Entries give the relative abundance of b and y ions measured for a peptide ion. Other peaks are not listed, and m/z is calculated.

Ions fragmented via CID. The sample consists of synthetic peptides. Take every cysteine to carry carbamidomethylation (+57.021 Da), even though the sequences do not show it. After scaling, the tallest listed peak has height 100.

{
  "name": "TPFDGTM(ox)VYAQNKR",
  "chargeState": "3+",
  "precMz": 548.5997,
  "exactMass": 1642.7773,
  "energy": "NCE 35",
  "data": {"175.119": [1, "y1"], "199.108": [5, "b2"], "308.680": [1, "y5²⁺"], "346.176": [3, "b3"], "390.212": [4, "y6²⁺"], "417.257": [3, "y3"], "439.746": [2, "y7²⁺"], "461.203": [5, "b4"], "513.263": [3, "y8²⁺"], "518.225": [2, "b5"], "563.787": [2, "y9²⁺"], "592.298": [20, "y10²⁺"], "616.353": [10, "y5"], "649.812": [27, "y11²⁺"], "723.346": [100, "y12²⁺"], "766.308": [3, "b7"], "771.872": [14, "y13²⁺"], "779.416": [6, "y6"], "865.376": [5, "b8"], "878.484": [1, "y7"]}
}

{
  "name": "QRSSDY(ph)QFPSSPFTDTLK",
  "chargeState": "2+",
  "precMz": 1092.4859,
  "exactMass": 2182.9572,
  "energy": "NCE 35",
  "data": {"361.245": [34, "y3"], "459.231": [4, "b4"], "476.271": [13, "y4"], "574.258": [10, "b5"], "577.319": [22, "y5"], "620.316": [2, "y11²⁺"], "682.269": [4, "b11²⁺"], "684.346": [2, "y12²⁺"], "724.388": [5, "y6"], "804.330": [9, "b13²⁺"], "805.861": [5, "y13²⁺"], "817.288": [6, "b6"], "821.440": [100, "y7"], "854.854": [3, "b14²⁺"], "863.374": [4, "y14²⁺"], "906.890": [4, "y15²⁺"], "908.472": [48, "y8"], "912.367": [5, "b15²⁺"], "945.346": [12, "b7"], "950.406": [4, "y16²⁺"], "962.891": [11, "b16²⁺"], "995.504": [40, "y9"], "1019.433": [32, "b17²⁺"], "1028.457": [28, "y17²⁺"], "1092.415": [62, "b8"], "1189.467": [2, "b9"], "1239.626": [55, "y11"], "1276.499": [2, "b10"], "1363.531": [2, "b11"], "1367.684": [9, "y12"], "1460.584": [3, "b12"], "1607.653": [2, "b13"], "1610.714": [100, "y13"], "1708.700": [5, "b14"], "1725.741": [7, "y14"], "1812.773": [3, "y15"], "1823.727": [4, "b15"], "1899.805": [12, "y16"]}
}

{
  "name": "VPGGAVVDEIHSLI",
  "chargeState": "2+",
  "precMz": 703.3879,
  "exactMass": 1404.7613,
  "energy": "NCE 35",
  "data": {"245.186": [2, "y2"], "311.171": [4, "b4"], "382.208": [21, "b5"], "469.277": [16, "y4"], "481.277": [25, "b6"], "512.787": [2, "y9²⁺"], "537.783": [48, "b11²⁺"], "580.345": [18, "b7"], "581.299": [98, "b12²⁺"], "582.361": [62, "y5"], "605.327": [4, "y12²⁺"], "637.841": [100, "b13²⁺"], "653.854": [100, "y13²⁺"], "695.372": [9, "b8"], "711.404": [5, "y6"], "824.415": [23, "b9"], "826.430": [23, "y7"], "925.499": [34, "y8"], "937.499": [32, "b10"], "1024.567": [18, "y9"], "1074.558": [16, "b11"], "1095.604": [4, "y10"], "1152.626": [4, "y11"], "1161.590": [4, "b12"], "1209.647": [14, "y12"]}
}

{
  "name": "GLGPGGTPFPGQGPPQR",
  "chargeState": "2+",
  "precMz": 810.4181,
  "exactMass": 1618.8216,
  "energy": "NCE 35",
  "data": {"382.208": [2, "b5"], "400.230": [1, "y3"], "439.230": [3, "b6"], "497.283": [9, "y4"], "540.278": [8, "b7"], "554.305": [15, "y5"], "591.307": [3, "y11²⁺"], "619.817": [3, "y12²⁺"], "637.330": [1, "b8"], "682.363": [4, "y6"], "696.855": [25, "y14²⁺"], "725.365": [100, "y15²⁺"], "739.385": [4, "y7"], "781.907": [3, "y16²⁺"], "784.399": [11, "b9"], "836.437": [45, "y8"], "881.452": [1, "b10"], "938.473": [1, "b11"], "983.506": [4, "y9"], "1066.532": [6, "b12"], "1080.558": [94, "y10"], "1123.553": [2, "b13"], "1181.606": [8, "y11"], "1220.606": [2, "b14"], "1238.628": [4, "y12"], "1295.649": [2, "y13"], "1317.659": [1, "b15"]}
}

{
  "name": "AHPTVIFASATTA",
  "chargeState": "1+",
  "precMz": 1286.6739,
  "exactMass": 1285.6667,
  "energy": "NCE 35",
  "data": {"506.272": [7, "b5"], "619.356": [22, "b6"], "766.425": [39, "b7"], "781.409": [5, "y8"], "837.462": [70, "b8"], "880.477": [2, "y9"], "924.494": [47, "b9"], "995.531": [76, "b10"], "1078.578": [73, "y11"], "1096.579": [100, "b11"], "1197.626": [59, "b12"]}
}

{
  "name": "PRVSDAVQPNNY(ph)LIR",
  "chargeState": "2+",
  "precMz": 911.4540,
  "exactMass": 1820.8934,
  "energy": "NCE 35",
  "data": {"555.289": [20, "b5"], "626.326": [2, "b6"], "725.394": [8, "b7"], "853.453": [22, "b8"], "862.928": [100, "y14²⁺"], "872.403": [4, "y6"], "969.455": [17, "y7"], "1196.582": [2, "y9"], "1267.620": [16, "y10"], "1568.747": [1, "y13"], "1647.789": [2, "b14"]}
}

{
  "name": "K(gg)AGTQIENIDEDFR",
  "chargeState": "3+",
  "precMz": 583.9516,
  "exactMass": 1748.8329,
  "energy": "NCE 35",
  "data": {"175.119": [1, "y1"], "300.659": [1, "b5²⁺"], "314.182": [3, "b2"], "322.187": [17, "y2"], "341.146": [1, "y5²⁺"], "357.201": [10, "b6²⁺"], "397.688": [4, "y6²⁺"], "421.722": [19, "b7²⁺"], "437.214": [10, "y3"], "454.709": [14, "y7²⁺"], "472.251": [4, "b4"], "478.743": [26, "b8²⁺"], "519.230": [10, "y8²⁺"], "535.285": [100, "b9²⁺"], "566.257": [22, "y4"], "575.772": [4, "y9²⁺"], "592.799": [2, "b10²⁺"], "600.310": [19, "b5"], "639.802": [3, "y10²⁺"], "657.320": [7, "b11²⁺"], "681.284": [96, "y5"], "713.394": [19, "b6"], "714.834": [13, "b12²⁺"], "754.355": [3, "y13²⁺"], "788.368": [4, "b13²⁺"], "794.368": [16, "y6"], "842.437": [11, "b7"], "908.411": [23, "y7"], "956.480": [6, "b8"], "1037.453": [5, "y8"]}
}

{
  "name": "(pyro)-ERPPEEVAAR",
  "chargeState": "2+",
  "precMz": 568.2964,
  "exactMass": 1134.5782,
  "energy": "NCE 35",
  "data": {"175.119": [4, "y1"], "246.156": [1, "y2"], "268.140": [47, "b2"], "317.193": [4, "y3"], "386.203": [4, "y7²⁺"], "416.262": [13, "y4"], "434.730": [32, "y8²⁺"], "445.722": [1, "b8²⁺"], "512.780": [2, "y9²⁺"], "545.304": [13, "y5"], "591.289": [9, "b5"], "674.347": [3, "y6"], "720.331": [14, "b6"], "771.400": [8, "y7"], "819.400": [7, "b7"], "868.452": [100, "y8"], "890.437": [8, "b8"], "961.474": [14, "b9"]}
}

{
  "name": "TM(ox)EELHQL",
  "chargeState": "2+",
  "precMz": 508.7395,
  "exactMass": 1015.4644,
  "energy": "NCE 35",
  "data": {"249.090": [28, "b2"], "260.160": [15, "y2"], "378.133": [22, "b3"], "379.163": [15, "b6²⁺"], "384.698": [1, "y6²⁺"], "397.219": [99, "y3"], "443.192": [91, "b7²⁺"], "458.216": [22, "y7²⁺"], "620.260": [12, "b5"], "639.346": [16, "y5"], "757.319": [20, "b6"], "768.389": [100, "y6"], "885.377": [4, "b7"], "915.424": [3, "y7"]}
}

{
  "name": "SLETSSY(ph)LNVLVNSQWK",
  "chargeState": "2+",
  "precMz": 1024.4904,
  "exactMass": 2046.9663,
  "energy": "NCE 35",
  "data": {"330.166": [1, "b3"], "333.192": [4, "y2"], "431.214": [2, "b4"], "461.251": [2, "y3"], "487.277": [1, "y8²⁺"], "518.246": [2, "b5"], "548.283": [10, "y4"], "600.840": [4, "y10²⁺"], "605.278": [1, "b6"], "662.326": [50, "y5"], "722.355": [2, "y11²⁺"], "761.394": [33, "y6"], "765.871": [2, "y12²⁺"], "809.387": [7, "y13²⁺"], "848.307": [6, "b7"], "859.911": [15, "y14²⁺"], "874.478": [100, "y7"], "924.432": [9, "y15²⁺"], "961.391": [13, "b8"], "973.547": [13, "y8"], "980.974": [12, "y16²⁺"], "1075.434": [11, "b9"], "1087.589": [29, "y9"], "1174.503": [58, "b10"], "1200.674": [24, "y10"], "1287.587": [16, "b11"], "1386.655": [25, "b12"], "1443.703": [7, "y11"], "1500.698": [14, "b13"], "1530.735": [8, "y12"], "1587.730": [2, "b14"], "1617.767": [6, "y13"], "1715.789": [3, "b15"], "1718.815": [1, "y14"], "1901.868": [3, "b16"]}
}

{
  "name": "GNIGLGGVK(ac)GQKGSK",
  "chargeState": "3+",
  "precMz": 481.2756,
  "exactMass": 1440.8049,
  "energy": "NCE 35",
  "data": {"172.072": [7, "b2"], "285.156": [8, "b3"], "342.177": [1, "b4"], "455.261": [4, "b5"], "465.772": [4, "y9²⁺"], "494.283": [45, "y10²⁺"], "550.825": [12, "y11²⁺"], "579.336": [100, "y12²⁺"], "635.878": [19, "y13²⁺"]}
}